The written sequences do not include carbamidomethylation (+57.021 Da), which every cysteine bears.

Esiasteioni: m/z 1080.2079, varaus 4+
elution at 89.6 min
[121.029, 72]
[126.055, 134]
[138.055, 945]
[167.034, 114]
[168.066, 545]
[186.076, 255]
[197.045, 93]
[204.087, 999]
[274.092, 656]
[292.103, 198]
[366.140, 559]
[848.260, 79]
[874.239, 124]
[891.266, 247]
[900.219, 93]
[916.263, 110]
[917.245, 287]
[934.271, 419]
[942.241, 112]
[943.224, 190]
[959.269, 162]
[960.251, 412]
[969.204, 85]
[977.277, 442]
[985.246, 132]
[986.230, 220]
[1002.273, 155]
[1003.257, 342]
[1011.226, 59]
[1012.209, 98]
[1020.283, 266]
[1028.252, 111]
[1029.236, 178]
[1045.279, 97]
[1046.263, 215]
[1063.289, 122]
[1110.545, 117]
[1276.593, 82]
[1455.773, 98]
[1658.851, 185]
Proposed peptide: not identified

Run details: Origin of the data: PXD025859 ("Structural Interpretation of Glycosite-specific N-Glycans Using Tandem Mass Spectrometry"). Experimental condition: organism: Mus musculus; material: brain; treatment: untreated; extract: C18 desalting, MAX then HILIC glycopeptide enrichment. Digested with trypsin. Instrument used: Orbitrap Fusion Lumos. Fragmentation used: HCD.